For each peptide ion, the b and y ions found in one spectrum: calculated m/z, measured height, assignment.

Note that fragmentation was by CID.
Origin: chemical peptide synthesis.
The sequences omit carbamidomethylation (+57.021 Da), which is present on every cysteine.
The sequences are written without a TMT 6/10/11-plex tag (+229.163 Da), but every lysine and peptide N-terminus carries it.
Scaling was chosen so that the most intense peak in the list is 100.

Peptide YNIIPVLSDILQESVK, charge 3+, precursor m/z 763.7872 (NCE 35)
BEGIN PEAKS
376.276:100 [y1]
466.784:2 [y6++]
475.344:39 [y2]
507.276:4 [b2]
523.326:5 [y7++]
562.376:34 [y3]
620.361:14 [b3]
624.356:4 [y9++]
680.898:18 [y10++]
691.419:54 [y4]
730.432:12 [y11++]
733.445:66 [b4]
778.958:12 [y12++]
819.477:23 [y5]
830.497:4 [b5]
892.043:5 [y14++]
929.566:5 [b6]
932.561:16 [y6]
949.064:64 [y15++]
1042.650:4 [b7]
1045.646:5 [y7]
1129.682:2 [b8]
1160.672:4 [y8]
1247.704:4 [y9]
1556.910:2 [y12]
END PEAKS

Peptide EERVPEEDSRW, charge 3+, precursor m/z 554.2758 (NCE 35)
BEGIN PEAKS
322.682:9 [b3++]
359.213:5 [b1]
372.216:2 [b4++]
420.742:1 [b5++]
448.230:56 [y3]
459.701:4 [y7++]
485.264:11 [b6++]
488.255:3 [b2]
563.257:2 [y4]
587.286:4 [y9++]
607.299:100 [b8++]
650.815:4 [b9++]
651.807:11 [y10++]
692.300:4 [y5]
743.425:2 [b4]
821.342:1 [y6]
918.395:5 [y7]
1017.464:1 [y8]
END PEAKS

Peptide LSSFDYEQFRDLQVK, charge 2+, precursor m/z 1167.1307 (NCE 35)
BEGIN PEAKS
343.254:2 [b1]
376.276:20 [y1]
430.286:3 [b2]
475.344:9 [y2]
517.318:6 [b3]
603.403:9 [y3]
631.875:3 [y8++]
664.387:5 [b4]
696.396:2 [y9++]
716.487:32 [y4]
751.878:2 [b10++]
777.927:61 [y10++]
779.414:59 [b5]
809.391:8 [b11++]
831.514:9 [y5]
835.441:3 [y11++]
865.933:3 [b12++]
908.975:3 [y12++]
929.962:14 [b13++]
942.477:6 [b6]
952.491:3 [y13++]
979.497:8 [b14++]
987.615:8 [y6]
996.007:6 [y14++]
1071.520:21 [b7]
1134.683:100 [y7]
1199.578:9 [b8]
1262.742:15 [y8]
1346.647:5 [b9]
1391.784:8 [y9]
1502.748:11 [b10]
1554.848:59 [y10]
1617.775:24 [b11]
1669.875:3 [y11]
1730.859:3 [b12]
1816.943:3 [y12]
1858.917:5 [b13]
1903.975:5 [y13]
1957.986:9 [b14]
1991.007:6 [y14]
END PEAKS

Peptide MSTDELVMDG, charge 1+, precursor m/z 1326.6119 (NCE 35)
BEGIN PEAKS
448.243:6 [b2]
549.290:8 [b3]
664.317:100 [b4]
793.360:86 [b5]
879.376:28 [y8]
906.444:100 [b6]
1005.512:81 [b7]
1136.553:17 [b8]
1251.580:22 [b9]
END PEAKS

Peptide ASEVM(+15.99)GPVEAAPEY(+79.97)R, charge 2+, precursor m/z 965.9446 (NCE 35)
BEGIN PEAKS
301.207:2 [b1]
388.239:3 [b2]
418.149:14 [y2]
517.282:15 [b3]
547.191:1 [y3]
616.350:13 [b4]
644.244:38 [y4]
715.281:15 [y5]
763.386:11 [b5]
786.318:20 [y6]
820.407:6 [b6]
915.361:7 [y7]
917.460:100 [b7]
1014.429:1 [y8]
1016.528:6 [b8]
1111.482:11 [y9]
1145.571:15 [b9]
1168.503:17 [y10]
1216.608:10 [b10]
1287.645:30 [b11]
1315.539:6 [y11]
1414.607:7 [y12]
1513.741:6 [b13]
1630.682:4 [y14]
1756.770:1 [b14]
END PEAKS

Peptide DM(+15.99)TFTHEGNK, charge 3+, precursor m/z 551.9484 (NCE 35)
BEGIN PEAKS
345.197:2 [b1]
376.276:5 [y1]
490.319:7 [y2]
531.282:100 [y7++]
547.340:10 [y3]
582.763:2 [b8++]
593.280:1 [b3]
639.785:1 [b9++]
676.383:14 [y4]
740.349:4 [b4]
813.442:2 [y5]
841.396:7 [b5]
END PEAKS

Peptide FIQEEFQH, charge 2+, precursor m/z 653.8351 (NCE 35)
BEGIN PEAKS
284.135:3 [y2]
377.239:5 [b1]
431.204:10 [y3]
490.323:10 [b2]
560.246:7 [y4]
618.381:12 [b3]
689.289:3 [y5]
747.424:22 [b4]
817.348:1 [y6]
876.466:54 [b5]
930.432:4 [y7]
1023.535:37 [b6]
1151.593:100 [b7]
END PEAKS

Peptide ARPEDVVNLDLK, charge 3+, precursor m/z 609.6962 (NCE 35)
BEGIN PEAKS
229.158:3 [b2++]
342.206:13 [b4++]
376.276:31 [y1]
399.719:87 [b5++]
449.253:16 [b6++]
457.308:3 [b2]
489.360:100 [y2]
498.787:28 [b7++]
554.361:3 [b3]
555.809:60 [b8++]
604.387:32 [y3]
683.404:1 [b4]
717.471:21 [y4]
726.406:16 [b11++]
798.431:7 [b5]
831.514:21 [y5]
897.499:7 [b6]
930.582:4 [y6]
996.568:9 [b7]
1029.651:15 [y7]
1110.610:6 [b8]
1338.721:3 [b10]
END PEAKS

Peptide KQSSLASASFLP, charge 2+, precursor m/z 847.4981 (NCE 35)
BEGIN PEAKS
537.340:2 [b6++]
580.856:3 [b7++]
587.428:1 [b1]
616.374:8 [b8++]
659.890:17 [b9++]
715.487:1 [b2]
733.424:42 [b10++]
789.966:100 [b11++]
802.519:2 [b3]
1002.635:1 [b5]
1073.672:2 [b6]
1160.704:1 [b7]
1231.741:1 [b8]
1318.773:1 [b9]
1465.842:1 [b10]
END PEAKS

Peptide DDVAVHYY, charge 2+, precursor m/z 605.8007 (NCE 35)
BEGIN PEAKS
345.197:10 [b1]
433.706:100 [y7++]
460.224:7 [b2]
482.203:15 [y3]
515.264:51 [b7++]
559.292:3 [b3]
581.272:2 [y4]
630.330:9 [b4]
729.398:55 [b5]
751.377:4 [y6]
866.457:17 [b6]
END PEAKS

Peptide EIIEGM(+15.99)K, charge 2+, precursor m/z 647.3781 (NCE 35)
BEGIN PEAKS
355.191:2 [y4++]
359.213:73 [b1]
376.276:21 [y1]
411.733:7 [y5++]
468.275:3 [y6++]
472.297:73 [b2]
523.311:17 [y2]
580.333:69 [y3]
585.381:69 [b3]
709.375:36 [y4]
714.424:100 [b4]
771.445:16 [b5]
822.459:46 [y5]
918.480:13 [b6]
935.543:45 [y6]
END PEAKS